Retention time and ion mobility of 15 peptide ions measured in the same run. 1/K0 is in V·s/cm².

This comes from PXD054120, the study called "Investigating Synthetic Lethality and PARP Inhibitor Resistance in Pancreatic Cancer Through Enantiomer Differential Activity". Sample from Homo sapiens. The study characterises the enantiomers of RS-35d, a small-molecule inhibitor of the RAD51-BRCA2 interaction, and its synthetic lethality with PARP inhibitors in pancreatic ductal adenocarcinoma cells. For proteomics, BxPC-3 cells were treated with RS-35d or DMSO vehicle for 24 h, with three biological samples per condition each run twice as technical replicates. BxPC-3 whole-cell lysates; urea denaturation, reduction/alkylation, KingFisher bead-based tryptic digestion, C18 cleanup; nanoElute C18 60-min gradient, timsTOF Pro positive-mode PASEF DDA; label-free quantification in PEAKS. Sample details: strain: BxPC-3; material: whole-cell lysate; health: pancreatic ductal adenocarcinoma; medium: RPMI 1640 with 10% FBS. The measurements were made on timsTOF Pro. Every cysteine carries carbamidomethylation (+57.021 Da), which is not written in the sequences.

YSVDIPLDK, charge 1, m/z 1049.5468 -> 1/K0 1.197, RT 33.4 min
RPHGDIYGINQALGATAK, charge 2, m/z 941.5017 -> 1/K0 1.135, RT 26.5 min
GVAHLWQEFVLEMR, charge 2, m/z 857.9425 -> 1/K0 1.105, RT 50.6 min
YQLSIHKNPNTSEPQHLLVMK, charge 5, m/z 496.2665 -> 1/K0 0.857, RT 27.9 min
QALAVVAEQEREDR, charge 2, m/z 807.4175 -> 1/K0 1.101, RT 22.3 min
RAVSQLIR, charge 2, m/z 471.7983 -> 1/K0 0.816, RT 16.3 min
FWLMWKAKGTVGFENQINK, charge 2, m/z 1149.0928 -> 1/K0 1.294, RT 41.5 min
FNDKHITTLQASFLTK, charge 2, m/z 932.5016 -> 1/K0 1.166, RT 31.7 min
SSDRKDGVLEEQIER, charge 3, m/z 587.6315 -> 1/K0 0.835, RT 20.2 min
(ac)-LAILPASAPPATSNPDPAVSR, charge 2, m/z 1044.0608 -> 1/K0 1.231, RT 39.6 min
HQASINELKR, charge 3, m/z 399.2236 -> 1/K0 0.721, RT 12.9 min
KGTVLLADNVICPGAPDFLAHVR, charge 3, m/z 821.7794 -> 1/K0 1.060, RT 43.4 min
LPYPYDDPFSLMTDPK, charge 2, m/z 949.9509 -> 1/K0 1.151, RT 51.1 min
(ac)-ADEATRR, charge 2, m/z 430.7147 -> 1/K0 0.767, RT 12.0 min
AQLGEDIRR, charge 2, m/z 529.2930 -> 1/K0 0.868, RT 15.9 min